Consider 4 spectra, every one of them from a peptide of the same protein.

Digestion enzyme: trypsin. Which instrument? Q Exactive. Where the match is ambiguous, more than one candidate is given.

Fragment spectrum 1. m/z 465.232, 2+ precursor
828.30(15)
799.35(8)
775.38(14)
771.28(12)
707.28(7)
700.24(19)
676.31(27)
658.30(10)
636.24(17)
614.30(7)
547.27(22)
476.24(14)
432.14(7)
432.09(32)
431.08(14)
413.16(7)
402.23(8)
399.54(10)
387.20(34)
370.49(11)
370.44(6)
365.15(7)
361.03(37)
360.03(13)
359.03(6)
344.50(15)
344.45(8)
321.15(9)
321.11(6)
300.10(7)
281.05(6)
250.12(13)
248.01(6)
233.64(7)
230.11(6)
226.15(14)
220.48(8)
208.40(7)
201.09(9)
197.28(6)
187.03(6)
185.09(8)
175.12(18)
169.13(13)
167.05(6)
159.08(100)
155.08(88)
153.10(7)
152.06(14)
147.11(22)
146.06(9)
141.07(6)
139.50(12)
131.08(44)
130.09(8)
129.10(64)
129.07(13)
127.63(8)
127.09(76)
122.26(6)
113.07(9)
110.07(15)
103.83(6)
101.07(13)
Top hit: GPVEAAEEK - near certain, 99%
Annotated peaks: a2 (127.09), y1-H2O (129.10), y1-NH3 (130.09), y1 (147.11), b2 (155.08), a3 (226.15), y4 (476.24), y5 (547.27), y6-H2O (658.30), y6 (676.31), y7 (775.38)

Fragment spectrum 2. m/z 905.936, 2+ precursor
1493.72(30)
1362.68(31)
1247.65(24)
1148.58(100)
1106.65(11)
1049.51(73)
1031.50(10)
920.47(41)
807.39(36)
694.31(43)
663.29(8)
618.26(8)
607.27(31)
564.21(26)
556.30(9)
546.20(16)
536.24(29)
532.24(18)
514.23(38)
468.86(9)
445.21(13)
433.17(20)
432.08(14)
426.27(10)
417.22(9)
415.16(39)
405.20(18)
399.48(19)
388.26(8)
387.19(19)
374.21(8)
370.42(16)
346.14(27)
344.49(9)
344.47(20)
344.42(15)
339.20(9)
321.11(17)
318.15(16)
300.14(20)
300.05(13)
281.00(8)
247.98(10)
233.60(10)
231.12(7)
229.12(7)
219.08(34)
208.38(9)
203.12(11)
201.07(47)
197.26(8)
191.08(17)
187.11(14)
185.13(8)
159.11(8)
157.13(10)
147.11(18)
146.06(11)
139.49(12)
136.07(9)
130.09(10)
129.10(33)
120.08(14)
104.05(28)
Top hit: MSVMDVVELISAMEEK - near certain, 99%
Annotated peaks: M immonium (104.05), y1-H2O (129.10), y1-NH3 (130.09), y1 (147.11), int(SV-CO) (159.11), int(SV) (187.11), a2 (191.08), b2-H2O (201.07), int(VM-CO) (203.12), b2 (219.08), int(VE) (229.12), int(VM) (231.12), b3-H2O (300.14), b3 (318.15), int(VMD) (346.14), y3-H2O (387.19), y3 (405.20), int(SVMD) (433.17), int(VMDV) (445.21), y4 (536.24), b5-H2O (546.20), b5 (564.21), y5 (607.27), b6 (663.29), y6 (694.31), y7 (807.39), y8 (920.47), y9-H2O (1031.50), y9 (1049.51), y10 (1148.58), y11 (1247.65), y12 (1362.68), y13 (1493.72)

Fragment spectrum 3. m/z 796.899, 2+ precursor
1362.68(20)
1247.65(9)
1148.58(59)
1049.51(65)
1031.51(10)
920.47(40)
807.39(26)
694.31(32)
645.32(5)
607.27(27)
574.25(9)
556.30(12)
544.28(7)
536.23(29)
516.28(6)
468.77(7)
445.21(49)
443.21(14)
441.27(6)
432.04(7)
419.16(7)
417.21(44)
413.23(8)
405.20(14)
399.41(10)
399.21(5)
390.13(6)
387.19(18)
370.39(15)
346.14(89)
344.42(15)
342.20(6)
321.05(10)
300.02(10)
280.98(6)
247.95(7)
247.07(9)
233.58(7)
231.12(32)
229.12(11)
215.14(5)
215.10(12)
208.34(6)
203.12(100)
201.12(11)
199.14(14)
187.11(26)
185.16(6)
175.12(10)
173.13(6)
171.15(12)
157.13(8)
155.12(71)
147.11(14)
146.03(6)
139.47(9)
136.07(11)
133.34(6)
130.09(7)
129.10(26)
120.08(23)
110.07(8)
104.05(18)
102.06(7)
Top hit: VMDVVELISAMEEK - near certain, 99%
Annotated peaks: E immonium (102.06), M immonium (104.05), y1-H2O (129.10), y1-NH3 (130.09), y1 (147.11), int(VV-CO) (171.15), int(IS-CO) (173.13), int(DV-CO) (187.11), int(VV) (199.14), int(IS) (201.12), a2 (203.12), int(DV) (215.10), int(VE) (229.12), b2 (231.12), int(MD) (247.07), int(VEL) (342.20), b3 (346.14), y3-H2O (387.19), int(MEE) (390.13), y3 (405.20), a4 (417.21), int(SAME) (419.16), int(VVEL) (441.27), int(DVVE) (443.21), b4 (445.21), a5 (516.28), y4 (536.23), b5 (544.28), y5 (607.27), y6 (694.31), y7 (807.39), y8 (920.47), y9-H2O (1031.51), y9 (1049.51), y10 (1148.58), y11 (1247.65), y12 (1362.68)

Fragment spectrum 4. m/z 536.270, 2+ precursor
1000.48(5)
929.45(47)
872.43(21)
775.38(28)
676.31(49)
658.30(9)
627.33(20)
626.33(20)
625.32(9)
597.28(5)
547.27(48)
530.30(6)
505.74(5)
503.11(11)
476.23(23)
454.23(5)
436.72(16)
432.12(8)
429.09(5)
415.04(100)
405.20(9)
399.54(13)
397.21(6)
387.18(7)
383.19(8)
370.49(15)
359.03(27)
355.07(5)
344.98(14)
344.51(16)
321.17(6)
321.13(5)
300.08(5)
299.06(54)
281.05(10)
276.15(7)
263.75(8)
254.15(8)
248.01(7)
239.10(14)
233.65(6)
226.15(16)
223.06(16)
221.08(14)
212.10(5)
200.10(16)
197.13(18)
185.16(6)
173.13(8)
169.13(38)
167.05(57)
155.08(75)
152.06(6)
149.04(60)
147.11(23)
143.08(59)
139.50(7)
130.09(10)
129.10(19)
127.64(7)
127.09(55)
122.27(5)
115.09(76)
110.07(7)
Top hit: AAGPVEAAEEK - near certain, 99%
Annotated peaks: a2 (115.09), y1-H2O (129.10), y1-NH3 (130.09), b2 (143.08), y1 (147.11), b3 (200.10), int(GPV) (254.15), y2 (276.15), int(GPVE) (383.19), y3-H2O (387.18), int(PVEA) (397.21), y3 (405.20), y8^2 (436.72), y4 (476.23), y5 (547.27), int(PVEAAE) (597.28), y6-H2O (658.30), y6 (676.31), y7 (775.38), y8 (872.43), y9 (929.45)

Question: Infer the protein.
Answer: Large ribosomal subunit protein bL12 (rplL, P0A7K4, Escherichia coli).

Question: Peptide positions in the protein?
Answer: MSVMDVVELISAMEEK (15-30), VMDVVELISAMEEK (17-30), AAGPVEAAEEK (42-52), GPVEAAEEK (44-52).

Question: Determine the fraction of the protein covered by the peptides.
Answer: 27 of 121 residues covered (22%).